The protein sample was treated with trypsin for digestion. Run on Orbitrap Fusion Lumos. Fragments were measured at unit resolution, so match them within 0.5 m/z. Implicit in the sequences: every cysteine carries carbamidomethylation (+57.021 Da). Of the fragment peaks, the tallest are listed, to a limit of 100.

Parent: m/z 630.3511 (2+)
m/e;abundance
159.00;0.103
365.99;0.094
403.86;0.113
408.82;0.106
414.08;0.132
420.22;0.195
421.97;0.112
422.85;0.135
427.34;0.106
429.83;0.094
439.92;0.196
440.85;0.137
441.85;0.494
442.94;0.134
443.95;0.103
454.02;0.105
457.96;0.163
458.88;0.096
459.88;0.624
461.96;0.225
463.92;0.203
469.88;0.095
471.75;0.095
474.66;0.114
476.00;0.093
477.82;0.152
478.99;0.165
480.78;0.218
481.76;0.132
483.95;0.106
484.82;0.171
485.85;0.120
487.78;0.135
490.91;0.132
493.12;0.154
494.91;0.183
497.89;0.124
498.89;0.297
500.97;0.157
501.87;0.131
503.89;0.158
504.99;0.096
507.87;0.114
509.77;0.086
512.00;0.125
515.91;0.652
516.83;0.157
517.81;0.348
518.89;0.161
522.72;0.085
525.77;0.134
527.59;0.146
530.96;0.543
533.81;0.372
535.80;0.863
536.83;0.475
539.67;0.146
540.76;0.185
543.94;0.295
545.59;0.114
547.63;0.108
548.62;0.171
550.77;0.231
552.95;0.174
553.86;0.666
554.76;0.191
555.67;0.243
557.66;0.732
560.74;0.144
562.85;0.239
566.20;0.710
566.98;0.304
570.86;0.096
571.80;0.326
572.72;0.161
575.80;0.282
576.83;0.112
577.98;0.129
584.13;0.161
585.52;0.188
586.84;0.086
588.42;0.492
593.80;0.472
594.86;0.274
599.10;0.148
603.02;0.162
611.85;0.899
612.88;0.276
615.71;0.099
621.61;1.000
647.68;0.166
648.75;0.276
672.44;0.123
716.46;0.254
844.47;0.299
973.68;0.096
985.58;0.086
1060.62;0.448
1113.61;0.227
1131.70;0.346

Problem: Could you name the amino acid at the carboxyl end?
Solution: K = lysine.

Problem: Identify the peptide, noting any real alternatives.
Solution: KASEKKPASGEK (almost certain)

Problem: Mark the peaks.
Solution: [(420.22, "y4"), (530.96, "y10++"), (588.42, "y6"), (621.61, "prec-H2O++"), (672.44, "b6"), (716.46, "y7"), (844.47, "y8"), (973.68, "y9"), (1060.62, "y10"), (1113.61, "b11"), (1131.70, "y11")]

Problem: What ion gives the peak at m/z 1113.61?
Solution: What appears at m/z 1113.61 is b11, namely the first 11 residues (KASEKKPASGE), charge 1+.

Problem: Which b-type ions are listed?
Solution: b6 and b11.

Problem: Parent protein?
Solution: Serpin H1 (SERPINH1, A0ABM5FVX0), residues 22 to 33.

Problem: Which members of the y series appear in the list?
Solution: y4, y6, y7, y8, y9, y10 and y11.